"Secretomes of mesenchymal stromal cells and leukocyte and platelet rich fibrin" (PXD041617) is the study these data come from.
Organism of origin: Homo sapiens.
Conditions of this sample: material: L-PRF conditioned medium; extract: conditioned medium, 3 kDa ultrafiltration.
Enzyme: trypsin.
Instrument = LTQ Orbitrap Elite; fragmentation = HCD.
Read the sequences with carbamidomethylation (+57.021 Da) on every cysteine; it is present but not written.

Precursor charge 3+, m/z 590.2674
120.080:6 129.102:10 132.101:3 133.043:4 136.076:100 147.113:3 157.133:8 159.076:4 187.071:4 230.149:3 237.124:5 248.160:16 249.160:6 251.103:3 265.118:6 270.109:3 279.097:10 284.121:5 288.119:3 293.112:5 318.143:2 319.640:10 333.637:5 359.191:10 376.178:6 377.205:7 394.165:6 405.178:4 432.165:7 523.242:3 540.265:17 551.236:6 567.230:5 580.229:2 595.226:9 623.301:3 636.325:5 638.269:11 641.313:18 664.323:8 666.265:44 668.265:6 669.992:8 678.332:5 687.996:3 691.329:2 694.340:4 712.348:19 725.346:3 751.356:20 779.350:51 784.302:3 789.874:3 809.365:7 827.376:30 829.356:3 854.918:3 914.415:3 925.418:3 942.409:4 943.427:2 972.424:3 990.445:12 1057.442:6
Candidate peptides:
#1 DCRYALYDATYETK | 0.99
Modifications: only the fixed ones | Formula: C77H113N19O27S | Calculated mass: 1767.7774 Da | Error: +1.7 ppm | Neutral mass: 1767.780 Da | Order not fixed by the main ion series: D1-R3
Ions assigned: y1-H2O at 129.102; imm(C(cam)) at 133.043; imm(Y) at 136.076; y1 at 147.113; DA-CO internal at 159.076; DA internal at 187.071; y2-H2O at 230.149; TY-CO internal at 237.124; y2 at 248.160; YD-CO internal at 251.103; TY internal at 265.118; DAT-H2O internal at 270.109; YD internal at 279.097; DAT internal at 288.119; YE internal at 293.112; b5 2+ at 333.637; y3-H2O at 359.191; y3 at 377.205; b3 at 432.165; y4-NH3 at 523.242; y4 at 540.265; CRYA internal at 551.236; a4 at 567.230; b4 at 595.226; y5-H2O at 623.301; a5 at 638.269; y5 at 641.313; b5 at 666.265; y6-H2O at 694.340; y6 at 712.348; a6 at 751.356; b6 at 779.350; y7-H2O at 809.365; y7 at 827.376; a7 at 914.415; b7 at 942.409; y8-H2O at 972.424; y8 at 990.445; b8 at 1057.442